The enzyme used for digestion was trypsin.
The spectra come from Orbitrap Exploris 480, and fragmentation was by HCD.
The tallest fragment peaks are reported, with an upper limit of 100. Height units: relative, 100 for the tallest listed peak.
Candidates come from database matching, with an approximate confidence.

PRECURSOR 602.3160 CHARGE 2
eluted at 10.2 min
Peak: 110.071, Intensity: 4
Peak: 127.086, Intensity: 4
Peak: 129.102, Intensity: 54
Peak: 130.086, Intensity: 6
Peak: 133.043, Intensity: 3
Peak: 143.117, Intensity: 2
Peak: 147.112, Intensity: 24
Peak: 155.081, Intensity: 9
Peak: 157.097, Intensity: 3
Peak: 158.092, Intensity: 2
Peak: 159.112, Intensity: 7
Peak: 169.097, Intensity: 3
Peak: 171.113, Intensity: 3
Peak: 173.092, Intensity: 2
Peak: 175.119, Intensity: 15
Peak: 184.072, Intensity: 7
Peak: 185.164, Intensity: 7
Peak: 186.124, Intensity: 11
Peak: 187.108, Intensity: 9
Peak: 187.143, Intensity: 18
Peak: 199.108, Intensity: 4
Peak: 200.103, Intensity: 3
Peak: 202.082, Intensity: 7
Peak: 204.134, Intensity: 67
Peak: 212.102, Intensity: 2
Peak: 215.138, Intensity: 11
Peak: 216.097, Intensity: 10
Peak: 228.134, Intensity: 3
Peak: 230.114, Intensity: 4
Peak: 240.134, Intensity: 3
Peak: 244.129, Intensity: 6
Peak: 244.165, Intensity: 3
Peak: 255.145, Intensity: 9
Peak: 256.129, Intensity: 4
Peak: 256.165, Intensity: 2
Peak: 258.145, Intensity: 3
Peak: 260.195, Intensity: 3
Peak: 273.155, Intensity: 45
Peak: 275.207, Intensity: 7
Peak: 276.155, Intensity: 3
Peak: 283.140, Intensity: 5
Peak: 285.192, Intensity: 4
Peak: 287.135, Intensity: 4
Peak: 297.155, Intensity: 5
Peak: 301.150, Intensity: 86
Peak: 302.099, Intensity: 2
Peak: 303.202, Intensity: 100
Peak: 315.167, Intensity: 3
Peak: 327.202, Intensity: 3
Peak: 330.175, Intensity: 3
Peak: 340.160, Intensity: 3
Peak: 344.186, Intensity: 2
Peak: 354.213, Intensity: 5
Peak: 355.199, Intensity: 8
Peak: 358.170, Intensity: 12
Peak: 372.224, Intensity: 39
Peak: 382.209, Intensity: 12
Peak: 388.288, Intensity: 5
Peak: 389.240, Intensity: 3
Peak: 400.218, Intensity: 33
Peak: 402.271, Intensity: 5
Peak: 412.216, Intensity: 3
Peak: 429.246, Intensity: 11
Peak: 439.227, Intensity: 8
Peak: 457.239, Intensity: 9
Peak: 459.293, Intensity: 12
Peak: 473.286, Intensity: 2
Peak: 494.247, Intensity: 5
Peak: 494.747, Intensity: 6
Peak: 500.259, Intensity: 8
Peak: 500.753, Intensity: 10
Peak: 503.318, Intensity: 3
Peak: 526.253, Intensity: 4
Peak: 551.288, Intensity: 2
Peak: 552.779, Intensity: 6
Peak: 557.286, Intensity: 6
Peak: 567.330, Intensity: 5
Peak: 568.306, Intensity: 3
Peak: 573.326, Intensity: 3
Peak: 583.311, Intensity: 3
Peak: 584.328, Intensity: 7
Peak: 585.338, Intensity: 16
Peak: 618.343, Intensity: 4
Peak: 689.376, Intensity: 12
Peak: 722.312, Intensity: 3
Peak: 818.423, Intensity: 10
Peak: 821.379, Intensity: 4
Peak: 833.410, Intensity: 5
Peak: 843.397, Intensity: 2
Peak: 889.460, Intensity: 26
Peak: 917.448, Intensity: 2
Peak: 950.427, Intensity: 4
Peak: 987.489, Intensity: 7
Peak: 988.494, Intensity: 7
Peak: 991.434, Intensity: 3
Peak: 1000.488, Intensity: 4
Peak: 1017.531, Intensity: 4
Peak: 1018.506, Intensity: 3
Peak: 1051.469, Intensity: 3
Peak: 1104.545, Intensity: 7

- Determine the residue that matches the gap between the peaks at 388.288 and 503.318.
  A gap of 115.030 fits aspartate (D), residue mass 115.027.

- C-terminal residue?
  K = lysine.

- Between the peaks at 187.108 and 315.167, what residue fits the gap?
  Measured gap 128.059 versus residue mass 128.059: a match to glutamine (Q).

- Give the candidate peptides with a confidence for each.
  VSQAEADDIKK, probability 0.99

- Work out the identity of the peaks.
  147.112: y1
275.207: y2
388.288: y3
503.318: y4
618.343: y5
689.376: y6
818.423: y7
889.460: y8
1017.531: y9
1104.545: y10
552.779: y10^2
187.108: b2
315.167: b3
129.102: y1-H2O
130.086: y1-NH3
1000.488: y9-NH3
500.259: y9-H2O^2
500.753: y9-NH3^2
169.097: b2-H2O
297.155: b3-H2O
159.112: a2

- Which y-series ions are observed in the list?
  y1, y2, y3, y4, y5, y6, y7, y8, y9 and y10.

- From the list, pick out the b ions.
  b2 and b3.